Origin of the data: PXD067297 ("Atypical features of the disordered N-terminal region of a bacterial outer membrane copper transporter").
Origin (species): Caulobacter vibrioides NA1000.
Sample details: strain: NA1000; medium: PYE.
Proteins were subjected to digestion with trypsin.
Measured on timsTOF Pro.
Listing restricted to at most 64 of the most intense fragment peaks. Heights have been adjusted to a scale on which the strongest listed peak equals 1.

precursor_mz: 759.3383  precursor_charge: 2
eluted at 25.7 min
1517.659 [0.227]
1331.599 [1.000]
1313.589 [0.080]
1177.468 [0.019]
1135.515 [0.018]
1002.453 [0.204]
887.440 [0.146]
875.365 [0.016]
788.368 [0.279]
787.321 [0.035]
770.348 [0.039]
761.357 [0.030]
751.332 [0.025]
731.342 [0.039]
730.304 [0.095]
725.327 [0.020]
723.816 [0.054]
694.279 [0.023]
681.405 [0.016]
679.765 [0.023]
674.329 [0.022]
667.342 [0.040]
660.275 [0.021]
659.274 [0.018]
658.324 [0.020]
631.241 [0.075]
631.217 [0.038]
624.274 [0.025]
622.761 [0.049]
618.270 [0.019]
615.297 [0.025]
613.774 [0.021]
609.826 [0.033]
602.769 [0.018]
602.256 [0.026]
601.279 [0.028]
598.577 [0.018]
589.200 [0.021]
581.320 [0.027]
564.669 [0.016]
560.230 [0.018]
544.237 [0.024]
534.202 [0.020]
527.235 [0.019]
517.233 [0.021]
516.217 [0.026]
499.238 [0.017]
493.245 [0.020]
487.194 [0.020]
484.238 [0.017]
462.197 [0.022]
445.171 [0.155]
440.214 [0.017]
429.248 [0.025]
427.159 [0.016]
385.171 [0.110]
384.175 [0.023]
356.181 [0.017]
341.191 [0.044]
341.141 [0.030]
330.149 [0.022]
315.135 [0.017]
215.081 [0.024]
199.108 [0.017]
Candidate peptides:
  ADPTMDVGGFDAGHK (0.99)
PTMs: none
Calculated monoisotopic mass: 1516.6616 Da
Intensity explained: 74%
Organism: Caulobacter vibrioides
Measured neutral mass: 1516.662 Da
Cleavage: one end was not made by the enzyme
Order not fixed by the main ion series: P3-T4, F10-A12, G13-K15
Ion assignments: PT internal 199.108 | PTM internal 330.149 | y3 341.191 | b4 385.171 | DPTM internal 445.171 | b5 516.217 | PTMDV internal 544.237 | b6 631.241 | y6 674.329 | y14^2+ 723.816 | b7 730.304 | y7 731.342 | y8-18 770.348 | b8 787.321 | y8 788.368 | y9 887.440 | y10 1002.453 | b12 1177.468 | y13-18 1313.589 | y13 1331.599 | p 1517.659